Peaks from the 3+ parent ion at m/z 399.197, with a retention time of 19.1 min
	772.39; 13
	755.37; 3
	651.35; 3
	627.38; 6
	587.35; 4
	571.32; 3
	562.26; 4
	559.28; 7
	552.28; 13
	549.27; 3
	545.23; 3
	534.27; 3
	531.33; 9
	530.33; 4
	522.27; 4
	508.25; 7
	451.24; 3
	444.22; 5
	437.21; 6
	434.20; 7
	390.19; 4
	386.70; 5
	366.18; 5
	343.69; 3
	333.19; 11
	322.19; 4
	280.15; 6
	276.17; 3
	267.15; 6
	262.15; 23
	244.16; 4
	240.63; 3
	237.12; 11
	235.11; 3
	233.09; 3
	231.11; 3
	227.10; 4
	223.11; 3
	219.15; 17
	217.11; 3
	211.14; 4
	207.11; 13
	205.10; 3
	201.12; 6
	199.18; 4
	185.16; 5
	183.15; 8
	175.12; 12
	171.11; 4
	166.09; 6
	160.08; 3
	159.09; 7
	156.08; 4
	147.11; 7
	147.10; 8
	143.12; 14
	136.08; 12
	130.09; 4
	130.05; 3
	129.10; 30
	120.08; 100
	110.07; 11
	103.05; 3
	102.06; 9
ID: DIHAAEPEWK (0.99)
Mods: none
Molecular formula: C54H78N14O17
Calculated mass: 1194.5669 Da
Intensity explained: 24%
Bonds covered: 6 of 9
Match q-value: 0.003
Protein's organism: Arabidopsis thaliana
Stretches of unproven order: D1-H3, P7-E8
Peak annotations: 147.11: y(1) | 333.19: y(2) | 559.28: y(4) | 280.15: y(4)(2+) | 366.18: b(3) | 437.21: b(4) | 508.25: b(5) | 129.10: y(1)-H2O | 130.09: y(1)-NH3 | 444.22: y(3)-H2O | 223.11: y(3)-NH3(2+) | 201.12: a(2) | 102.06: imm(E) | 110.07: imm(H) | 159.09: imm(W)

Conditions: Biological source: Arabidopsis thaliana. Recorded for this sample: material: anthers; time: flower stage 12-15; genotype: wild type; extract: anti-FLAG immunoprecipitation. The digesting enzyme was trypsin. The instrument was LTQ, and the fragmentation method was HCD.